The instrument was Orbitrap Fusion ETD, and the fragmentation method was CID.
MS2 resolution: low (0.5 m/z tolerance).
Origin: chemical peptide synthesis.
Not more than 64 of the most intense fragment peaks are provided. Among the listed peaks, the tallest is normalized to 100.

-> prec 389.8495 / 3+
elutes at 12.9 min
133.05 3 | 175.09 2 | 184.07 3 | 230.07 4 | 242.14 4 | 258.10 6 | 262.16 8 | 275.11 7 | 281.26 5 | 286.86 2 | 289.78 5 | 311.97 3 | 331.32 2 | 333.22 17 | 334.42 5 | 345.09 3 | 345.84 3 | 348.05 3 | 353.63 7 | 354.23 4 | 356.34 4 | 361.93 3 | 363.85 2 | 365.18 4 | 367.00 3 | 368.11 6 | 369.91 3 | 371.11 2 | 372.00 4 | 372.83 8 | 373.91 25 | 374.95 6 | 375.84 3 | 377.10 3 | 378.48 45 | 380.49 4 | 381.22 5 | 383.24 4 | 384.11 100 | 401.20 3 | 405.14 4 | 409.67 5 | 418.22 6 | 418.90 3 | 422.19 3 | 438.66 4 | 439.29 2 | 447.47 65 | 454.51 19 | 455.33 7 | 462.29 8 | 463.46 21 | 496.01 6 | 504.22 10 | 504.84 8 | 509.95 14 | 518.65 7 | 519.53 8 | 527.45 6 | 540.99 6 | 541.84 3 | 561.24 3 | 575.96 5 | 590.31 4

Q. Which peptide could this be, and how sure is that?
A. C(+57.02)NFRQEASR (secure, 99%)

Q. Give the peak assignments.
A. y1 = 175.09, y2 = 262.16, b2 = 275.11, y3 = 333.22, y6(2+) = 373.91, precursor-H2O(3+) = 384.11, b3 = 422.19, y7(2+) = 447.47, y4 = 462.29, y8(2+) = 504.22, y5 = 590.31

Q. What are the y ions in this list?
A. y1, y2, y3, y4, y5, y6, y7 and y8.

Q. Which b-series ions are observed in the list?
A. b2 and b3.